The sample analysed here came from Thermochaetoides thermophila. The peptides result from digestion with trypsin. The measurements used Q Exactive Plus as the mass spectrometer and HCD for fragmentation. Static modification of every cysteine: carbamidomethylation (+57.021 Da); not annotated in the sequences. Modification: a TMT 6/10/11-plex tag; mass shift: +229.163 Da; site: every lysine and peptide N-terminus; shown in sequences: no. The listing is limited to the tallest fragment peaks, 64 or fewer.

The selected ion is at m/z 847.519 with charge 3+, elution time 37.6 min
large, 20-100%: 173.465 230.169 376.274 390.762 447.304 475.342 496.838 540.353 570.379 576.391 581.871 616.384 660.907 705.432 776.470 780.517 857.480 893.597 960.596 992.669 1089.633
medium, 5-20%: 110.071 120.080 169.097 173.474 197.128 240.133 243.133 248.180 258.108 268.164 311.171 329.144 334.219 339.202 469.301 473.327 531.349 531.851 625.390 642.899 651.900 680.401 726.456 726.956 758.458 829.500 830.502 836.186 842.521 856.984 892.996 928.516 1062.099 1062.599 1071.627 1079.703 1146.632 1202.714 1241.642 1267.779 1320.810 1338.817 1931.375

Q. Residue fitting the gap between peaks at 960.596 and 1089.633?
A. The interval measures 129.037 and matches glutamate (E), residue mass 129.043.

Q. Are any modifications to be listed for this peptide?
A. No, none to report.

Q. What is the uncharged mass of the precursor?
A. 2539.535 Da; that is (m/z − 1.00728) times 3.

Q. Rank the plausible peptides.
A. VLQPLLVSTSAIELAAETVK
Confidence: 0.90

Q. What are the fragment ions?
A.
376.27	y1
776.47	y5
992.67	b7
893.60	b6
576.39	y3
705.43	y4
780.52	b5
570.38	b3
475.34	y2
230.17	cleaved tag
1089.63	y8
960.60	y7
1338.82	b11
758.46	y5-H2O
1079.70	b8
1202.71	y9
243.13	internal-IE
829.50	y6-H2O
1267.78	b10
339.20	internal-LQP
1071.63	y8-H2O
1320.81	b11-H2O